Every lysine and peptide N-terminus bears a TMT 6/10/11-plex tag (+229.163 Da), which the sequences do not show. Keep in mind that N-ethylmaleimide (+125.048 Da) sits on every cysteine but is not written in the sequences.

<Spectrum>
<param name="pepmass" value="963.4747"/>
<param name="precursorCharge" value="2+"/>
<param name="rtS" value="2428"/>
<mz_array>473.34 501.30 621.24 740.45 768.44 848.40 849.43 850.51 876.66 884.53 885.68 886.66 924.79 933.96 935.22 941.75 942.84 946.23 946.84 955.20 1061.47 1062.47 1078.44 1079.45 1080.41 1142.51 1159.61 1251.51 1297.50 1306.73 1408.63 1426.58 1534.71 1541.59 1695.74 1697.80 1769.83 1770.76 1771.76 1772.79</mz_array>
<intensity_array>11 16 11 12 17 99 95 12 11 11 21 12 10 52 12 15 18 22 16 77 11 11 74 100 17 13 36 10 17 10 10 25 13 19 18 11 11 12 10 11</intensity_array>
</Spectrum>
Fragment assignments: y8 at 848.40, b6 at 1078.44, b2 at 501.30, a2 at 473.34, b13++ at 876.66, b6-NH3 at 1061.47, y12-NH3 at 1408.63
Candidate: RDEFWDTAPAFEGR (confidence 60%)
Measured neutral mass: 1924.935 Da

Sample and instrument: The sample analysed here came from Mus musculus. Digestion was done with trypsin. Run on LTQ Orbitrap Velos, fragmented with CID. Fragment masses are of low resolution, good to about 0.5 m/z.